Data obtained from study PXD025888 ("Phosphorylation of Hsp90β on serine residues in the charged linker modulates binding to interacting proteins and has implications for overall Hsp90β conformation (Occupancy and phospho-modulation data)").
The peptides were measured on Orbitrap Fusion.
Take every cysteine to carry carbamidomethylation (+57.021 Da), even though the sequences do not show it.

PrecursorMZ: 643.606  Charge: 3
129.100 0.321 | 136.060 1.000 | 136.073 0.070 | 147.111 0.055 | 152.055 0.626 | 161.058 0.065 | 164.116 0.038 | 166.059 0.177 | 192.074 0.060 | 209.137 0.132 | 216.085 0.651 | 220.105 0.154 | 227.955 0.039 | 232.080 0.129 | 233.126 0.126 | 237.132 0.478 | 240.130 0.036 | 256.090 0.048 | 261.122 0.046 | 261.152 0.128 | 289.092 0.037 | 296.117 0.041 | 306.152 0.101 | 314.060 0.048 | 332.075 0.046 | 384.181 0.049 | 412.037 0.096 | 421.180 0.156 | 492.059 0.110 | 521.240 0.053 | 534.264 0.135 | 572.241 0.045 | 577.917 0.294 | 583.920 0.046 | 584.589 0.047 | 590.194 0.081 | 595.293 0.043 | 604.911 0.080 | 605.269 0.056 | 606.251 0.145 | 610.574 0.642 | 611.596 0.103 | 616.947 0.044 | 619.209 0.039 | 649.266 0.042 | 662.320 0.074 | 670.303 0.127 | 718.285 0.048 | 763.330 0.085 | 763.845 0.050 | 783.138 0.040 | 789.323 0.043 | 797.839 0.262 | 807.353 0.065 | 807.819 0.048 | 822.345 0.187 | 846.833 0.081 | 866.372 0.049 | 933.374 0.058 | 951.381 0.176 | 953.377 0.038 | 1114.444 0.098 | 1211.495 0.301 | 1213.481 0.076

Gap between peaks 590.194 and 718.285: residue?
It works out to 128.091, which fits lysine (K) (residue mass 128.095).

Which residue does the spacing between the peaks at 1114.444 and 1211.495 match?
Taking the difference yields 97.051, in agreement with proline (P), residue mass 97.053.

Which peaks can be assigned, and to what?
y1 +K 147.111, y3 +GG 261.152, y4 +C 421.180, y5 +L 534.264, y6 +Q 662.320, y7 +C 822.345, y8 +E 951.381, y9 +Y 1114.444, y10 +P 1211.495, y10++ 606.251, y11++ +K 670.303, y13++ +GE 763.330, y14++ +S(+79.97) 846.833, y15+++ +H 610.574, b2 +VH 237.132, b5 +S(+79.97)GE 590.194, b6 +K 718.285, y1-H2O 129.100, y8-H2O 933.374, y14-H3PO4++ 797.839, y15-H3PO4++ 866.372, b3-H3PO4 306.152, b11-H3PO4++ 649.266, a2 209.137, Imm-Y 136.073, y13++ M+1 763.845

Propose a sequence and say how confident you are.
VHS(+79.97)GEKPYECQLCGGK
Match probability: 0.99